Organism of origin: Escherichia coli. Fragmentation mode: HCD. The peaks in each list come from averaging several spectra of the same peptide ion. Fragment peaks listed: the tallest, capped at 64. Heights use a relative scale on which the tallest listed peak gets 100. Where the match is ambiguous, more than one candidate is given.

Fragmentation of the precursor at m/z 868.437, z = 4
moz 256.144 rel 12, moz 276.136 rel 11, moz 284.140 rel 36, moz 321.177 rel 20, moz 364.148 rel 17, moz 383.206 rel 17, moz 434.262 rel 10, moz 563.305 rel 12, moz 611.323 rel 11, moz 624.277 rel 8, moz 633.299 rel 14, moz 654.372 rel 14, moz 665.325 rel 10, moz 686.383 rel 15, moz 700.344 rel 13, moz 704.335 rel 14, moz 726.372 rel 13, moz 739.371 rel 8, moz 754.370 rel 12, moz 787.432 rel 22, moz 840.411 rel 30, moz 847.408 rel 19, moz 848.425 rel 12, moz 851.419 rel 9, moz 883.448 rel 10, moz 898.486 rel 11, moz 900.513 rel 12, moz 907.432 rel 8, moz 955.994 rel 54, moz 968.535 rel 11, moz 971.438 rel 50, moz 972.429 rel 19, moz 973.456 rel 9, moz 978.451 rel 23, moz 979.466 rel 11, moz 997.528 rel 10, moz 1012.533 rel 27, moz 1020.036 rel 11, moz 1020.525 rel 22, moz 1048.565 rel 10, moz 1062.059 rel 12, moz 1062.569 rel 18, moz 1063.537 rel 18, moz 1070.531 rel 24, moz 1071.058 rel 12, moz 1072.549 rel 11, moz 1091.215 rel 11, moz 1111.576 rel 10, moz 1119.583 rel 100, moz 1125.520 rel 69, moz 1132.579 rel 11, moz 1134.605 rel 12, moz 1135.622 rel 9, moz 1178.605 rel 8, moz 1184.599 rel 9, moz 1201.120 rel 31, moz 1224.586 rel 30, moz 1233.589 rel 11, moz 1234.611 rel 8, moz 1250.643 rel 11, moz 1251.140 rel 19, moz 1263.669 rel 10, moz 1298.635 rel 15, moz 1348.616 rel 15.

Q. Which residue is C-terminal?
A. It is lysine (K).

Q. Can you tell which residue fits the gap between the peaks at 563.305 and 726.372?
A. The difference is 163.067, which corresponds to tyrosine (Y), residue mass 163.063.

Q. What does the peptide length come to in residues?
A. 29 residues.

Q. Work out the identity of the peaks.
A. 321.18 [y3]; 434.26 [y4]; 563.31 [y5]; 726.37 [y6]; 840.41 [y7]; 971.44 [y8]; 1070.53 [y9]; 1233.59 [y10]; 1348.62 [y11]; 1091.22 [y27 3+]; 1298.64 [b11]; 898.49 [b15 2+]; 955.99 [b16 2+]; 1012.53 [b17 2+]; 1062.06 [b18 2+]; 1119.58 [b19 2+]; 1201.12 [b20 2+]; 1250.64 [b21 2+]; 383.21 [internal RPE]; 972.43 [y8 13C]; 1062.57 [b18 2+ 13C]; 1234.61 [y10 13C]; 1251.14 [b21 2+ 13C]

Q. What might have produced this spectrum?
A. AQINNIRPEFDREIVDIVDYVMNYEISSK (0.99)